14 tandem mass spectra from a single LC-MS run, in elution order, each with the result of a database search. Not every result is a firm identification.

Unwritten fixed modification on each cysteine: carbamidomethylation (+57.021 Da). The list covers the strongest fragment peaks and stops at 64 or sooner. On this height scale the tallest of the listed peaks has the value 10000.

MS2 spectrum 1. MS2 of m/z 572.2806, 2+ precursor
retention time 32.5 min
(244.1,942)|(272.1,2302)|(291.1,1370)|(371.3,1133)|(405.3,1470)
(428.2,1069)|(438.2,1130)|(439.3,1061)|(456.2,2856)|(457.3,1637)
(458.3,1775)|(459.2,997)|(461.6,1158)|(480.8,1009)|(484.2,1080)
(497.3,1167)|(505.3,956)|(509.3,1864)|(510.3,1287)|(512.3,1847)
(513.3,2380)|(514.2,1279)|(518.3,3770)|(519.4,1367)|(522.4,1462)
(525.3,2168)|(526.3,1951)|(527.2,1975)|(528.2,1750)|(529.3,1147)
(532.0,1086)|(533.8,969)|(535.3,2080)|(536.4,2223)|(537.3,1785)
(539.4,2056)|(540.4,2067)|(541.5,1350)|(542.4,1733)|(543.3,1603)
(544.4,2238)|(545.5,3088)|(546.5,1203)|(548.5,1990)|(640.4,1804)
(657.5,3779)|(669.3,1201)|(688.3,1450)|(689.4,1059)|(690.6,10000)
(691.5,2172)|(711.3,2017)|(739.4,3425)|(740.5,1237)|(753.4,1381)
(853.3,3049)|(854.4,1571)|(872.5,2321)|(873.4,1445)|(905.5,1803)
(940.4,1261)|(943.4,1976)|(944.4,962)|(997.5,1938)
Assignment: S[+27.9949]RPSPWNSGK (low) / [+27.9949]-SRPSPWNSGK (very low)
The peaks do not settle the modification site.
Assignments under the best match: b6 at 739.4, b7 at 853.3, b4 at 456.2, y8 at 872.5, b2 at 272.1, b5-H2O at 535.3, b9 at 997.5, y4 at 405.3, y6 at 688.3, y8 iso1 at 873.4, y3 at 291.1, b8 at 940.4, b6 iso1 at 740.5, b4-H2O at 438.2, a4 at 428.2, a2 at 244.1

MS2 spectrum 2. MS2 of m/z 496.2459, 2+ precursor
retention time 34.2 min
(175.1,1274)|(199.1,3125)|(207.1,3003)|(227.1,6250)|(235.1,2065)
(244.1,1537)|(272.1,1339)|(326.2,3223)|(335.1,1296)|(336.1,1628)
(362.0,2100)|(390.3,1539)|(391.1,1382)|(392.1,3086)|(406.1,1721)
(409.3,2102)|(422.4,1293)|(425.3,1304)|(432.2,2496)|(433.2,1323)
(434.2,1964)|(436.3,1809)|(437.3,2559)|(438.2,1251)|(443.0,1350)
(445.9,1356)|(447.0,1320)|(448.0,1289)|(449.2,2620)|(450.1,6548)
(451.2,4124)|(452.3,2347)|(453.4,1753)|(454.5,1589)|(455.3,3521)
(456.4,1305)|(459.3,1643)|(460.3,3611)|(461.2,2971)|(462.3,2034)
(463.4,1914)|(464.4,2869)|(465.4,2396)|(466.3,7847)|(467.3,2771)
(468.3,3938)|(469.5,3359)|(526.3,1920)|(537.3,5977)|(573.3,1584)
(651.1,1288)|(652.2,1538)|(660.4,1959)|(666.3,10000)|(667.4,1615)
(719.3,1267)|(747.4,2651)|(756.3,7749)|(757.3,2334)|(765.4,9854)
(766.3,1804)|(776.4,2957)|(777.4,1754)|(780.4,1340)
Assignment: [+26.0157]-AEVEAGYAR (moderate)
Assignments: y6 at 666.3, y7 at 765.4, y4 at 466.3, b2 at 227.1, y5 at 537.3, b4 at 455.3, b3 at 326.2, a2 at 199.1, y4 iso1 at 467.3, y4-NH3 at 449.2, y3 at 409.3, b5 at 526.3, y7 iso1 at 766.3, y6 iso1 at 667.4, b4 iso1 at 456.4, y1 at 175.1

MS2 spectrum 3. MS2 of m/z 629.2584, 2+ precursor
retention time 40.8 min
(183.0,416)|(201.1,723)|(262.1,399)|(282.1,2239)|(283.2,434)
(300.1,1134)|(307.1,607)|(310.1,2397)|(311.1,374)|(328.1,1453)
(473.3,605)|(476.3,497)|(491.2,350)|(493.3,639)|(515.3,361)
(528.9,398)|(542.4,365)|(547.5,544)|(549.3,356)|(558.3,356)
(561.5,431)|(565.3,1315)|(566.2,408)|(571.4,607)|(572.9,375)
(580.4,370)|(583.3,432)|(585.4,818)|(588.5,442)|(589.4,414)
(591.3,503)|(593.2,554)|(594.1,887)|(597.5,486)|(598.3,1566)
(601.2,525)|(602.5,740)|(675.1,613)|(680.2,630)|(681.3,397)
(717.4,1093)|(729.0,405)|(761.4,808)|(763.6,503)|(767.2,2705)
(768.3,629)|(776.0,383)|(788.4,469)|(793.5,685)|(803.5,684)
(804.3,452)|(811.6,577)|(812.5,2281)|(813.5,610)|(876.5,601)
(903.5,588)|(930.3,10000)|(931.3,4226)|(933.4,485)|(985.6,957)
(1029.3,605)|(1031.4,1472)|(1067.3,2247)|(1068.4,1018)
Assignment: [+42.0106]-WVYSDEECK (high)
Mods: acetylation on the N-terminus | Elemental formula: C55H76N12O20S | Precursor error: +0.2 ppm | Stretches of unproven order: C8-K9
Assignments: y7 at 930.3, y7 iso1 at 931.3, y6 at 767.2, b2-H2O at 310.1, b2 at 328.1, y4 at 565.3, a2 at 300.1, a1 at 201.1, y5 at 680.2, y6 iso1 at 768.3, y2 at 307.1, b3-H2O at 473.3, y8 at 1029.3, b7-H2O at 933.4, b6-H2O at 804.3, y4 iso1 at 566.2, y8++ at 515.3, b3 at 491.2

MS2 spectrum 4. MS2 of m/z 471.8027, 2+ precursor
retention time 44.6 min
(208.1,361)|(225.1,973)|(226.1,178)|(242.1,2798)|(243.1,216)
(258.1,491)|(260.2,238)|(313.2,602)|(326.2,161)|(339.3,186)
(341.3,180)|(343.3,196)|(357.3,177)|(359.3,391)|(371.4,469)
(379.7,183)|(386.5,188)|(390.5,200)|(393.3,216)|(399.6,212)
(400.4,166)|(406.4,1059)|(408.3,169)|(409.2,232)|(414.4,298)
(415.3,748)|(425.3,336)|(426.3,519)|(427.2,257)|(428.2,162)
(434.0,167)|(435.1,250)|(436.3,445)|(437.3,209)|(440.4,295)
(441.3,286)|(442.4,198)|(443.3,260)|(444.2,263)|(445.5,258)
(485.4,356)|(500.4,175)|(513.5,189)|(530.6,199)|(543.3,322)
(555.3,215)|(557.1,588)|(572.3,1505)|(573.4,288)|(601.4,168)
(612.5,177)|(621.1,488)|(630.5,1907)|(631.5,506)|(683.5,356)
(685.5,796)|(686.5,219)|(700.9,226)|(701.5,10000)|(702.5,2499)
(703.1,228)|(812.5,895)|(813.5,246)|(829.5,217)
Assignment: LQASALVLK (moderate) / IQALEKLK (very low)
Another sequence also explains some of the peaks.
Assignments under the best match: y7 at 701.5, b2 at 242.1, y7 iso1 at 702.5, y6 at 630.5, y8-H2O++ at 406.4, b2-NH3 at 225.1, y8-NH3 at 812.5, b3 at 313.2, y6 iso1 at 631.5, y3 at 359.3, a5 at 443.3, y8-NH3 iso1 at 813.5, y2 at 260.2, y8 at 829.5

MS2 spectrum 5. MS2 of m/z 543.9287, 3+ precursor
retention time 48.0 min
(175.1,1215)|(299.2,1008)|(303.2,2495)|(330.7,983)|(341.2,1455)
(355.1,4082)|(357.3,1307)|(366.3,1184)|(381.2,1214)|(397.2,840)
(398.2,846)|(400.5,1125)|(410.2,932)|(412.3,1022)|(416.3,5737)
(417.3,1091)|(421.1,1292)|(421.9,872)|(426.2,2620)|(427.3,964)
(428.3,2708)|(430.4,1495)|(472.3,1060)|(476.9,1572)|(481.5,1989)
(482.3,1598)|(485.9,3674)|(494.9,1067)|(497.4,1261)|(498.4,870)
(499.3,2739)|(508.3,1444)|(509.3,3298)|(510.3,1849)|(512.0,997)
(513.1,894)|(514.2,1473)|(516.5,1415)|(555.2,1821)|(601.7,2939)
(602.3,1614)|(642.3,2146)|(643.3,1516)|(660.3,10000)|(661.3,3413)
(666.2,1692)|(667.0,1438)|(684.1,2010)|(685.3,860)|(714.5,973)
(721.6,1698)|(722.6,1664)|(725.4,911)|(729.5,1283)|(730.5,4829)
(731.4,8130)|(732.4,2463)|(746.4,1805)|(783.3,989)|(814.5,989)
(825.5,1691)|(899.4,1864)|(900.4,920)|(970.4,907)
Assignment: GLQEVS[+27.9949]EQAEDLQR (high)
Mods: formylation on S6 | Elemental formula: C66H108N20O28 | Precursor error: +0.0 ppm | Stretches of unproven order: G1-L2, V5-S6, E10-D11
Assignments: y5 at 660.3, y6 at 731.4, y3 at 416.3, y12++ at 730.5, b9++ at 485.9, y5 iso1 at 661.3, b5-H2O at 509.3, a5 at 499.3, b4 at 428.3, y2 at 303.2, y6 iso1 at 732.4, b6 at 642.3, b8 at 899.4, y11++ at 666.2, y7++ at 430.4, y4-NH3 at 514.2, y1 at 175.1, y6++ at 366.3, y3 iso1 at 417.3, y8++ at 494.9, b3 at 299.2, y5++ at 330.7, b4-H2O at 410.2, b8 iso1 at 900.4, b9 at 970.4, y3-H2O at 398.2

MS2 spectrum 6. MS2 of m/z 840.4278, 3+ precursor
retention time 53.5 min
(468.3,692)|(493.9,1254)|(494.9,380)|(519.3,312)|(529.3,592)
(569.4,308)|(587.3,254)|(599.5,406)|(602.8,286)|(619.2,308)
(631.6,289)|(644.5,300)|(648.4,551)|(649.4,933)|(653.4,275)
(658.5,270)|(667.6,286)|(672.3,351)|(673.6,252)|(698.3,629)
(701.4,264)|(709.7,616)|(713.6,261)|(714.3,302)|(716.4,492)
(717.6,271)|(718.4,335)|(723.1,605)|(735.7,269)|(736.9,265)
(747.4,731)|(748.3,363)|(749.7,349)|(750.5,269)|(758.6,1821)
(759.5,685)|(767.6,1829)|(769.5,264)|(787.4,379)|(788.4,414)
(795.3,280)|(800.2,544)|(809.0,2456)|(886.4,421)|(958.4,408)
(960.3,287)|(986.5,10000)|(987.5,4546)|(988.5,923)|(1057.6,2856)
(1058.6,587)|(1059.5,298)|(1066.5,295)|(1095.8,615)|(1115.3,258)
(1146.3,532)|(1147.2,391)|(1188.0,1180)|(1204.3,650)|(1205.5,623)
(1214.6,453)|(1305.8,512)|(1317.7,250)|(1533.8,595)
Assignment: VETGTMKPGDVVTFAPANVT[+27.9949]TEVK (very low) / VETGTMKPGDVVTFAPANVTT[+27.9949]EVK (very low)
The peaks do not settle the modification site.
Assignments under the best match: y9 at 986.5, y9 iso1 at 987.5, y10 at 1057.6, b15++ at 767.6, b15-H2O++ or y22-H2O+++ at 758.6, y9++ at 493.9, b13-H2O++ at 649.4, b7 at 747.4, y21++ at 1095.8, b15 at 1533.8, y10++ at 529.3, y10 iso1 at 1058.6, y22++ at 1146.3, y12 at 1305.8, b12 at 1214.6, b7 iso1 at 748.3, b6 at 619.2, y11++ at 602.8, y12++ at 653.4, b13++ at 658.5, y5-H2O at 587.3

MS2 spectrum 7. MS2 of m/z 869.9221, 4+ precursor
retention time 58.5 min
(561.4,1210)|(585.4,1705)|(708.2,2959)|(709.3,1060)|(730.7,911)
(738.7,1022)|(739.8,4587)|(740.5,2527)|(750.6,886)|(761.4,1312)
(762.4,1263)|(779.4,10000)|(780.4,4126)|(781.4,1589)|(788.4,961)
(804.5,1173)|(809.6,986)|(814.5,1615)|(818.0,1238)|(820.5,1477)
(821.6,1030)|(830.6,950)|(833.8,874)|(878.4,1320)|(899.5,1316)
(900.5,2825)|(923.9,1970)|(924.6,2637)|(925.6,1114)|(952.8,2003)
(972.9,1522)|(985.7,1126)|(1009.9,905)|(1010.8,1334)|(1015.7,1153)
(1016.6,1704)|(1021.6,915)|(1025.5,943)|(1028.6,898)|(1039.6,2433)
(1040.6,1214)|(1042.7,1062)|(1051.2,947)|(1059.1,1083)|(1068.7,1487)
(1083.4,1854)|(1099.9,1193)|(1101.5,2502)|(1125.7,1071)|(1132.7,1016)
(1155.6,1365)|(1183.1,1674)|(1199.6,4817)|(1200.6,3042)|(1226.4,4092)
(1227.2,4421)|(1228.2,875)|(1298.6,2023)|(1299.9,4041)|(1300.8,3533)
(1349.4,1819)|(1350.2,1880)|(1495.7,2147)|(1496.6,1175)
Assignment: AFLDQKPEGVPLRELPLDDDSDFVAM[+15.9949]EQER selected as M+1 (high)
Mods: oxidation on M26 | Elemental formula: C151H235N39O53S | Stretches of unproven order: A1-L17, S21-D22, E27-R30
Assignments: y6 at 779.4, y10 at 1227.2, y6 iso1 at 780.4, b22++ at 1226.4, b23++ at 1299.9, y5 at 708.2, b17++ at 952.8, b24++ at 1349.4, y7 at 878.4, y4 at 561.4, y5 iso1 at 709.3, y8 at 1025.5, y10 iso1 at 1228.2

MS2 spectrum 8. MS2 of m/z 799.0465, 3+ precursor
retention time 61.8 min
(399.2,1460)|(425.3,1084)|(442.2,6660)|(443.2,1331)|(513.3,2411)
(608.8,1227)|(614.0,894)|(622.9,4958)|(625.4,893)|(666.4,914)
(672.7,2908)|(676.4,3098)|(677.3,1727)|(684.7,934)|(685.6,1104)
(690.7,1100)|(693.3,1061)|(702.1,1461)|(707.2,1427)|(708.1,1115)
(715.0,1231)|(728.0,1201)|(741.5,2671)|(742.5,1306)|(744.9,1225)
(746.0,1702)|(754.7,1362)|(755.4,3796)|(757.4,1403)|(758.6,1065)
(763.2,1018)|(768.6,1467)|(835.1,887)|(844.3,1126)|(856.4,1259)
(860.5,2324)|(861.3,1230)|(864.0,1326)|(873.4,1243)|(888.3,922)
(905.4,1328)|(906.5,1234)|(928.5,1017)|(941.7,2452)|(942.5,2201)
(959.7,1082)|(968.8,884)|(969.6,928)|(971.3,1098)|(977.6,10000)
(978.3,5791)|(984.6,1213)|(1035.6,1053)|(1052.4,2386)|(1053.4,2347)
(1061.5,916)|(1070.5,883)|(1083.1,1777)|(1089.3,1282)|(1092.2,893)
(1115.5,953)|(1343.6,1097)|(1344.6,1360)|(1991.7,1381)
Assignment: not identified

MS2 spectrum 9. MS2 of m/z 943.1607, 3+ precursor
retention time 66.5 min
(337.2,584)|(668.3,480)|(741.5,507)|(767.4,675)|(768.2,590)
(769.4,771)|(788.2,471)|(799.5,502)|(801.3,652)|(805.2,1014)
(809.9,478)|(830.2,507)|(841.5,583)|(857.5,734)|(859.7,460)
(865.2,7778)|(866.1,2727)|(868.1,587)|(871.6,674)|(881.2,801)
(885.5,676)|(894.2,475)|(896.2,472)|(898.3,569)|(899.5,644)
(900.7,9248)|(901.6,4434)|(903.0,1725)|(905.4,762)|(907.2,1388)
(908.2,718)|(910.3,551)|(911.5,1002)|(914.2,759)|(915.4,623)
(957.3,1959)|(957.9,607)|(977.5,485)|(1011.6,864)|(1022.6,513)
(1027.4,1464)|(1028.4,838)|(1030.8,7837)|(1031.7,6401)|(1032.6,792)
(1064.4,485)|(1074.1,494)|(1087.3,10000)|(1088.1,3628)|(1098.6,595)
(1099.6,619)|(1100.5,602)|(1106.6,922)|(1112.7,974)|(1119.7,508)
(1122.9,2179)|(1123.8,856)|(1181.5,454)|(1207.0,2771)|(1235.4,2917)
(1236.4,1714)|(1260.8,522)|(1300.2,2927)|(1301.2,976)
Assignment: VEEGPAALFLAPNEEFTPISLSGGRPK selected as M+1 (high)
Mods: none | Elemental formula: C128H200N32O40 | Stretches of unproven order: V1-E2, P5-A6, F9-L10, P12-F16, P18-K27
Assignments: y20++ at 1087.3, y17++ at 900.7, y19++ at 1030.8, y16++ at 865.2, y25++ at 1300.2, y24++ at 1235.4, y23++ at 1207.0, y21++ at 1122.9, y18++ or b18++ at 957.3, b10 at 1027.4, y23+++ at 805.2, y11 at 1112.7, y10 at 1011.6, b10 iso1 at 1028.4, b8 at 767.4, b11 at 1098.6

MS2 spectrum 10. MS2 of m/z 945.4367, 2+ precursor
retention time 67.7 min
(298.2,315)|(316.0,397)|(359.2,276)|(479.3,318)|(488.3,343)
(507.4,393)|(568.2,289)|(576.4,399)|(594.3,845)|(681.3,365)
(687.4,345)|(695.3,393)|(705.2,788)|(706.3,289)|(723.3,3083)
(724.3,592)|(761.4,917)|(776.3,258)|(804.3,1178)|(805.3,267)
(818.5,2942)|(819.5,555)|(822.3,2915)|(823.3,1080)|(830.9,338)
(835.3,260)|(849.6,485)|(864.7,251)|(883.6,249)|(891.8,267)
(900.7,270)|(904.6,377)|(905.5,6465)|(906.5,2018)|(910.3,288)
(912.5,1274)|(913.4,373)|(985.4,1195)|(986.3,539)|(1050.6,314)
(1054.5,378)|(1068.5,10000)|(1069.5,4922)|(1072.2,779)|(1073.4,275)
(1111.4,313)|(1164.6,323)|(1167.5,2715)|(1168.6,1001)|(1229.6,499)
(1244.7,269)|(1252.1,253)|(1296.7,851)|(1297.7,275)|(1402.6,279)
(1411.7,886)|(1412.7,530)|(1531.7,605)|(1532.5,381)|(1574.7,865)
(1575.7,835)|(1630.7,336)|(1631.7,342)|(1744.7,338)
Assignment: [+42.0106]-LCYDEVYSGCLEVLK (high)
Mods: acetylation on the N-terminus | Elemental formula: C83H128N18O28S2 | Precursor error: +0.1 ppm | Stretches of unproven order: L1-C2, C10-L11, L14-K15
Assignments: y9 at 1068.5, y8 at 905.5, y9 iso1 at 1069.5, b5 at 723.3, y7 at 818.5, b6 at 822.3, y10 at 1167.5, y8 iso1 at 906.5, b7 at 985.4, b6-H2O at 804.3, b6 iso1 at 823.3, y10 iso1 at 1168.6, y6 at 761.4, y12 at 1411.7, y13 at 1574.7, y11 at 1296.7, b4 at 594.3, y13 iso1 at 1575.7, b5-H2O at 705.2, b12 at 1531.7, b5 iso1 at 724.3, y7 iso1 at 819.5, b7 iso1 at 986.3, y12 iso1 at 1412.7, b2 at 316.0, a5 at 695.3, b12 iso1 at 1532.5, b8-H2O at 1054.5, y4 at 488.3, b13 iso1 at 1631.7, b13 at 1630.7, b3 at 479.3, b2-H2O at 298.2, y9-H2O at 1050.6, b9-H2O at 1111.4, b5-H2O iso1 at 706.3, b11 at 1402.6, y3 at 359.2, y11 iso1 at 1297.7

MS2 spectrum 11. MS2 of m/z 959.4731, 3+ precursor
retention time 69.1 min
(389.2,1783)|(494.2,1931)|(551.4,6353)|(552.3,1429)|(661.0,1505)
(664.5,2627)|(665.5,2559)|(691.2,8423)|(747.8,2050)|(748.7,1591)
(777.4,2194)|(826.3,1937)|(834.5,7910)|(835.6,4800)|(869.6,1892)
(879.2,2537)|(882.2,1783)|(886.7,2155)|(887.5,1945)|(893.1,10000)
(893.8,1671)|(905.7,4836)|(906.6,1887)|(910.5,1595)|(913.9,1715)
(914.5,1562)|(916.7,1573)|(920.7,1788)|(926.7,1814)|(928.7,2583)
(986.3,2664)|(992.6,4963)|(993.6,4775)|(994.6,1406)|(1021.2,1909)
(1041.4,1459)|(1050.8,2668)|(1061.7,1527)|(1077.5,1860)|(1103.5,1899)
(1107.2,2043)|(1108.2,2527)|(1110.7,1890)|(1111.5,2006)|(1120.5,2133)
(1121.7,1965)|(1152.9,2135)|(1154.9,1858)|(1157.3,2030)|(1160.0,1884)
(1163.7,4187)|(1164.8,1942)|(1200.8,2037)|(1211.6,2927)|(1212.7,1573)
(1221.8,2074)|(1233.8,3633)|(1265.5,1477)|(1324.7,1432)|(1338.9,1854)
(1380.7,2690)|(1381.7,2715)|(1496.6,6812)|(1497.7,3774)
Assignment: GAFGGSSN[+0.9840]GIHSFYLPYQSAGLIGFTAR (moderate)
Assignments: y13++ at 691.2, y8 at 834.5, b15 at 1496.6, y5 at 551.4, y10 at 992.6, y9 at 905.7, y8 iso1 at 835.6, b23++ at 1163.7, b15 iso1 at 1497.7, y13 iso1 at 1381.7, y13 at 1380.7, b21++ at 1050.8, b11 or b19++ at 986.3, y6 at 664.5, b17++ at 879.2, y7 at 777.4, y11 at 1120.5, y14++ at 747.8, b22++ at 1107.2, y22++ at 1200.8, y21++ at 1157.3, y4 at 494.2, y9 iso1 at 906.6, b25++ or y12-H2O at 1265.5, b21-H2O++ at 1041.4, y5 iso1 at 552.3

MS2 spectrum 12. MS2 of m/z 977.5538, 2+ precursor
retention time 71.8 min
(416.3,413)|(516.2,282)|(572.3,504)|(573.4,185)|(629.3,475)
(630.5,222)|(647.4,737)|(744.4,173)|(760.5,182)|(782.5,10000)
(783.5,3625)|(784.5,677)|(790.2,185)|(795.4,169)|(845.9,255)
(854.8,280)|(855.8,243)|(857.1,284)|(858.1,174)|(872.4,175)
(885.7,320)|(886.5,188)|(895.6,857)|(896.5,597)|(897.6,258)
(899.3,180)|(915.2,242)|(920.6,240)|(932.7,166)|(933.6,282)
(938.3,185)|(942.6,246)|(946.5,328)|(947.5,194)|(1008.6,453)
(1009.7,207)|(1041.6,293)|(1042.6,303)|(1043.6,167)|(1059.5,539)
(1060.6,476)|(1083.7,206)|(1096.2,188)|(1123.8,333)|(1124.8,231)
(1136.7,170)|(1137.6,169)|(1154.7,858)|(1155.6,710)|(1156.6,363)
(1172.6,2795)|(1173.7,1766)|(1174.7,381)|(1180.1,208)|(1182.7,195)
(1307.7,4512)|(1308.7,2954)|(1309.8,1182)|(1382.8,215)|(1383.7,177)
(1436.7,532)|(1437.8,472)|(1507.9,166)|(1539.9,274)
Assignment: VFLSAEPSN[+0.9840]LIPIGVLQR (very high)
Mods: deamidation on N9 | Elemental formula: C90H148N22O26 | Precursor error: -0.2 ppm | Stretches of unproven order: V1-A5, P7-S8, P12-I13, G14-V15, L16-R18
Assignments: y7 at 782.5, y12 at 1307.7, y7 iso1 at 783.5, y12 iso1 at 1308.7, b11 at 1172.6, b11 iso1 at 1173.7, b11-H2O at 1154.7, y8 at 895.6, b6 at 647.4, y8 iso1 at 896.5, b10 at 1059.5, y13 at 1436.7, y5 at 572.3, b6-H2O at 629.3, y13 iso1 at 1437.8, y9 at 1008.6, y3 at 416.3, y10 at 1123.8, b9 at 946.5, b10-NH3 at 1042.6, b10-H2O at 1041.6, y10 iso1 at 1124.8, b6-H2O iso1 at 630.5, b13 at 1382.8, y9 iso1 at 1009.7, b9 iso1 at 947.5, y5 iso1 at 573.4, b13 iso1 at 1383.7, b10-NH3 iso1 at 1043.6

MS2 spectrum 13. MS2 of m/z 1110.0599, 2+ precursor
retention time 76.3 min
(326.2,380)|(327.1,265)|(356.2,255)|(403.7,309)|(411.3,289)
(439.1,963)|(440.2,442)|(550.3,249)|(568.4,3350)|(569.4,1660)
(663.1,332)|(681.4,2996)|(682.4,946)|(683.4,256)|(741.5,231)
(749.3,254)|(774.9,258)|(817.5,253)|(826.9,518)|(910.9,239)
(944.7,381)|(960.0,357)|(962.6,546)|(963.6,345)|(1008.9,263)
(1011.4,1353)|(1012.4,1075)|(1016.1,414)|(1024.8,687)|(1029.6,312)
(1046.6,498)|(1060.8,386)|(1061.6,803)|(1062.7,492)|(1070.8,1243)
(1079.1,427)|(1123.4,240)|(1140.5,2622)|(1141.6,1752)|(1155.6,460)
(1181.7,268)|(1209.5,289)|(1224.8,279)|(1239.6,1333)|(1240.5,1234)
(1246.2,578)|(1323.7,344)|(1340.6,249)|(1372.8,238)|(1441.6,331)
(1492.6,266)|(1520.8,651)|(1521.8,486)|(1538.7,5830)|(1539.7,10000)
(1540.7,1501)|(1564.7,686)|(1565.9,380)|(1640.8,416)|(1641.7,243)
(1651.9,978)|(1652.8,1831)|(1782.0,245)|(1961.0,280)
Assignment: [+26.0157]-LGELELPTTVEYTWEDVAK (moderate)
Assignments: y13 at 1538.7, b5 at 568.4, b6 at 681.4, y9 at 1140.5, y9 iso1 at 1141.6, b5 iso1 at 569.4, y8 at 1011.4, y10 at 1239.6, y10 iso1 at 1240.5, y8 iso1 at 1012.4, y14 at 1651.9, b4 at 439.1, b6 iso1 at 682.4, b10-H2O at 1061.6, y13-H2O at 1520.8, b9-H2O at 962.6, b10-H2O iso1 at 1062.7, b14-H2O at 1640.8, b3 at 326.2, b9-H2O iso1 at 963.6, y11-NH3 at 1323.7, y12 at 1441.6, a4 at 411.3, b5-H2O at 550.3, y11 at 1340.6, b14-H2O iso1 at 1641.7

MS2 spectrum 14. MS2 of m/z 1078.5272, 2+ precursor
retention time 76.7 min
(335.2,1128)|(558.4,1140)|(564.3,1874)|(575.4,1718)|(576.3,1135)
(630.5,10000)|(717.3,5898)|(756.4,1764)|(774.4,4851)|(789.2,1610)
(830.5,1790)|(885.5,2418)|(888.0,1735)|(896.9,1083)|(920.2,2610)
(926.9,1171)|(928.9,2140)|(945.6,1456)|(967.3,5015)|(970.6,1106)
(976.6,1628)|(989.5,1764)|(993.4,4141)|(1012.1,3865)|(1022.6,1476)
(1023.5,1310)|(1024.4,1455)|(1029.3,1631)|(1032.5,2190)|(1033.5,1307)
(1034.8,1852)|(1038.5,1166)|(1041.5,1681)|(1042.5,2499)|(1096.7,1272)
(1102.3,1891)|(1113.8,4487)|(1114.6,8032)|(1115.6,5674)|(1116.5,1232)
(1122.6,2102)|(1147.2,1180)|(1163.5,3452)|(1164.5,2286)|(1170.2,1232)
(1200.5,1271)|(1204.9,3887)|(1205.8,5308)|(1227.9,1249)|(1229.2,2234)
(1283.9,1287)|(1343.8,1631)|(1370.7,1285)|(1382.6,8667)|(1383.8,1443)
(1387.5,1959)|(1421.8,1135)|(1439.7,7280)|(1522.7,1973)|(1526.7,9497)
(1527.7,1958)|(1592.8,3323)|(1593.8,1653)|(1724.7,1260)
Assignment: ALTDYPLPYEYLSPGATVAD (high)
Mods: none | Elemental formula: C100H146N20O33 | Precursor error: +1.7 ppm | Stretches of unproven order: A1-Y5, P6-L7, P8-Y9, P14-D20
Assignments: y7 at 630.5, b13 at 1526.7, y13 at 1382.6, b12 at 1439.7, y8 at 717.3, b7 at 774.4, y10 at 993.4, b10 at 1163.5, y15 at 1592.8, b10 iso1 at 1164.5, y11 at 1122.6, b13 iso1 at 1527.7, b5 at 564.3, y9 at 830.5, b7-H2O at 756.4, y15 iso1 at 1593.8

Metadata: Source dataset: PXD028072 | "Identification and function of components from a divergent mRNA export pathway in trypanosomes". The sample material stems from Trypanosoma cruzi Dm28c. Conditions of this sample: strain: Dm28c; genotype: wild type. For digestion, trypsin was used. Instrument of acquisition: LTQ Orbitrap XL ETD. MS2 resolution: low (0.5 m/z tolerance).